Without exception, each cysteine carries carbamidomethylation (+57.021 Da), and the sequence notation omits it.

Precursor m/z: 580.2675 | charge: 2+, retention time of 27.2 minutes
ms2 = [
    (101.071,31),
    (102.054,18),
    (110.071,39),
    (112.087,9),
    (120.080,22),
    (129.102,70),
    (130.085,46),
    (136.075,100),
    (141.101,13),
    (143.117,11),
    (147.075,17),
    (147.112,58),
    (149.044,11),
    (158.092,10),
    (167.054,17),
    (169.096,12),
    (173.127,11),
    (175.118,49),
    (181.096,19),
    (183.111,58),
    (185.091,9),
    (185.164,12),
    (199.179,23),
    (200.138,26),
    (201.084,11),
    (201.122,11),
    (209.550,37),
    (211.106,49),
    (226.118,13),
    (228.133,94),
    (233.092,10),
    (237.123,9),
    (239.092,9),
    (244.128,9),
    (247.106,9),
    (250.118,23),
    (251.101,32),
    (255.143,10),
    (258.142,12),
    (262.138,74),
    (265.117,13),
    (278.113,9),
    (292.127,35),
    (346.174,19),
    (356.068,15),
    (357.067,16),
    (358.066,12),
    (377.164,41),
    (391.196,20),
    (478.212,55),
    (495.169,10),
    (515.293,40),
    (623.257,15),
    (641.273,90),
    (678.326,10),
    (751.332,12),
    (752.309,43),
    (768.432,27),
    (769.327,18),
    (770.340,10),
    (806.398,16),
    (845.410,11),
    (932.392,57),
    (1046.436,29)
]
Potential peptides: {"LNYQYTDDK": "99%"}
Mods: none | Molecular formula: C51H74N12O19 | Monoisotopic mass: 1158.5193 Da | Precursor mass error: +1.0 ppm | Bonds covered: 8 of 8 | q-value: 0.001 | Observed mass: 1158.520 Da
Fragment ions:
101.071: Q immonium
129.102: y1-H2O
130.085: y1-NH3
136.075: Y immonium
147.112: y1
200.138: a2
211.106: b2-NH3
228.133: b2
237.123: YT-CO internal
244.128: y2-H2O
247.106: YT-H2O internal
250.118: NY-CO internal
262.138: y2
265.117: YT internal
278.113: NY internal
292.127: YQ internal
377.164: y3
391.196: b3
478.212: y4
495.169: YTDD internal
623.257: y5-H2O
641.273: y5
752.309: y6-NH3
769.327: y6
932.392: y7
1046.436: y8

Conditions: Digest: trypsin. Recorded on Q Exactive HF-X.